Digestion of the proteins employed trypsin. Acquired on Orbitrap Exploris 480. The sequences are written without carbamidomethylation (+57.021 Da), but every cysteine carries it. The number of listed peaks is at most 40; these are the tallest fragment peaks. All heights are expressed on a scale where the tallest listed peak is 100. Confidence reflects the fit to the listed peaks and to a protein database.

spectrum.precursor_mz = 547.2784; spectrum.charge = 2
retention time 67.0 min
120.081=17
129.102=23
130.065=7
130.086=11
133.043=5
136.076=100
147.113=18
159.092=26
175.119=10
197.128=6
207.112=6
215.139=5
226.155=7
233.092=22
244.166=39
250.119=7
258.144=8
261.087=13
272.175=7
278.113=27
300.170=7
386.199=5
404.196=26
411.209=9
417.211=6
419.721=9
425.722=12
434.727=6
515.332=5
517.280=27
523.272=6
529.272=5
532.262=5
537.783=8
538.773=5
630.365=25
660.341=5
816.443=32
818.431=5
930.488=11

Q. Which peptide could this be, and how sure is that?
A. YNWLLCPK
Certainty: firm
Competing matches: none found

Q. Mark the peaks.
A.
mz,ion
129.102,y1-H2O
130.086,y1-NH3
133.043,imm. C(cam)
136.076,imm. Y
147.113,y1
159.092,imm. W
226.155,y2-H2O
244.166,y2
250.119,a2
261.087,b2-NH3
272.175,int. WL-CO
278.113,b2
300.170,int. WL
404.196,y3
517.280,y4
630.365,y5
816.443,y6
930.488,y7